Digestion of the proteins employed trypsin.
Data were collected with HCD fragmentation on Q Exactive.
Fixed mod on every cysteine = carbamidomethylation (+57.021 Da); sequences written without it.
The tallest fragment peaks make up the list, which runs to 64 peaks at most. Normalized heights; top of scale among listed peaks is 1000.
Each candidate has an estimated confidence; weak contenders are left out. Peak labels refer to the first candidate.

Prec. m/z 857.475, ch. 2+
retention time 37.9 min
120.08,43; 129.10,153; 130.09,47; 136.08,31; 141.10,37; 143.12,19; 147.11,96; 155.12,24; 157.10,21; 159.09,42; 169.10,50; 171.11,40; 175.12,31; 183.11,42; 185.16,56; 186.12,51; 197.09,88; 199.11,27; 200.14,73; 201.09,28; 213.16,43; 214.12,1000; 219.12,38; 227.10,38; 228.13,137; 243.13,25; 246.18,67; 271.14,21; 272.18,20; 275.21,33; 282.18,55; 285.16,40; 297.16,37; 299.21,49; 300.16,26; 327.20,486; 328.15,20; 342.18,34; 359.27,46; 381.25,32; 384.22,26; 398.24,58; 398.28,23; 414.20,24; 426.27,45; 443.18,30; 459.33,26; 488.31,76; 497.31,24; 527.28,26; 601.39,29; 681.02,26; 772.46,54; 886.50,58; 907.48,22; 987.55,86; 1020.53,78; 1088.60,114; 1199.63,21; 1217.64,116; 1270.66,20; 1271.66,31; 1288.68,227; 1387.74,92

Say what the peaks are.
mz,ion
147.11,y1
246.18,y2
359.27,y3
488.31,y4
601.39,y5
772.46,y7
886.50,y8
987.55,y9
1088.60,y10
1217.64,y11
1288.68,y12
1387.74,y13
214.12,b2
327.20,b3
426.27,b4
497.31,b5
129.10,y1-H2O
130.09,y1-NH3
1199.63,y11-H2O
1270.66,y12-H2O
1271.66,y12-NH3
197.09,b2-NH3
186.12,a2
299.21,a3
398.28,a4
143.12,int(VA-CO)
171.11,int(VA)
185.16,int(IV-CO)
200.14,int(NI-CO)
201.09,int(AE)
213.16,int(IV)
228.13,int(NI)
243.13,int(IE)
285.16,int(GNI)
300.16,int(VAE)
398.24,int(NIVA)
414.20,int(GNIE)

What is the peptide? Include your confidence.
VNIVAETTNGNIEIVK
How sure: 99%
Other possibilities: -

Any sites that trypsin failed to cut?
None present.